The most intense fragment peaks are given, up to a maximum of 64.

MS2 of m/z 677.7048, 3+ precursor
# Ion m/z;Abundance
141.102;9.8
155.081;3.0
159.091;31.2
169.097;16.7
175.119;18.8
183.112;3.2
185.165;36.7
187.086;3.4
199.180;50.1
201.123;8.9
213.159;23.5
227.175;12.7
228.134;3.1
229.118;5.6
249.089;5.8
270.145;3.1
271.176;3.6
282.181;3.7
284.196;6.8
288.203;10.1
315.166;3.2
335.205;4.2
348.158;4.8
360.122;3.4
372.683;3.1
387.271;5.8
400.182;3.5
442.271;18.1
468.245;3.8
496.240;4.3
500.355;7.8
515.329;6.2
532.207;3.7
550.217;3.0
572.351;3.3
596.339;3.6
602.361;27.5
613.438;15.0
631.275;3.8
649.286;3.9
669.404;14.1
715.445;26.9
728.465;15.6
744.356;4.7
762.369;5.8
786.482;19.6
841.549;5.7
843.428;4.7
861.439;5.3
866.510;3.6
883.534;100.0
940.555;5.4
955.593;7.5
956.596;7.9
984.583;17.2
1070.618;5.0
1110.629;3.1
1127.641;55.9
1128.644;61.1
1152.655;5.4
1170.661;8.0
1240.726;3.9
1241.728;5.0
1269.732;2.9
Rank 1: VLATETM(+15.99)VWTPAISNLIR 99%
PTMs: oxidation on M7
Molecular formula: C91H151N23O27S
Calculated monoisotopic mass: 2030.0870 Da
Precursor error: +2.7 ppm
Explained intensity: 58%
Cleavages seen: 12 of 17
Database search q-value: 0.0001
Protein: Twitching motility protein (Cthe_1106, A3DEF9)
Protein positions: 278-295
Neutral mass: 2030.093 Da
Residues the ladder does not order: V1-L2, T4-M7, N15-L16
Ions assigned: 141.102 (int PA-CO), 159.091 (immonium W), 169.097 (int PA), 175.119 (y_1), 183.112 (int IS-H2O), 185.165 (a_2), 201.123 (int IS), 213.159 (b_2), 228.134 (int NL), 249.089 (int TM(+15.99)), 270.145 (int TPA), 271.176 (y_2-NH3), 282.181 (int PAI), 284.196 (b_3), 288.203 (y_2), 315.166 (int ISN), 348.158 (int TM(+15.99)V), 442.271 (y_8²⁺), 515.329 (y_4), 596.339 (int PAISNL), 602.361 (y_5), 715.445 (y_6), 744.356 (b_7-H2O), 762.369 (b_7), 786.482 (y_7), 843.428 (b_8-H2O), 861.439 (b_8), 866.510 (y_8-NH3), 883.534 (y_8), 984.583 (y_9), 1152.655 (y_10-H2O), 1170.661 (y_10), 1269.732 (y_11)
Likely interfering peptide: IIGDNLDILVLR (2+, m/z 677.41): 227.175 (b_2), 387.271 (y_3), 500.355 (y_4), 613.438 (y_5), 728.465 (y_6), 841.549 (y_7), 955.593 (y_8), 1070.618 (y_9), 1127.641 (y_10), 1240.726 (y_11)

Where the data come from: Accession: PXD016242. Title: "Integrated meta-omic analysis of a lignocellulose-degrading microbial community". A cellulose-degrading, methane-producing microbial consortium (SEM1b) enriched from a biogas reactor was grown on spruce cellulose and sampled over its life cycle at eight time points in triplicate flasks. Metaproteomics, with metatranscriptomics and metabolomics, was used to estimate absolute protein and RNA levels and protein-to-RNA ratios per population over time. Sample conditions: organism: SEM1b microbial consortium (Ruminiclostridium thermocellum, Coprothermobacter proteolyticus, Methanothermobacter thermautotrophicus and others); material: cells from culture; medium: spruce cellulose medium; time: 13 h. Digestion: trypsin. Instrument and fragmentation method: Q Exactive, HCD.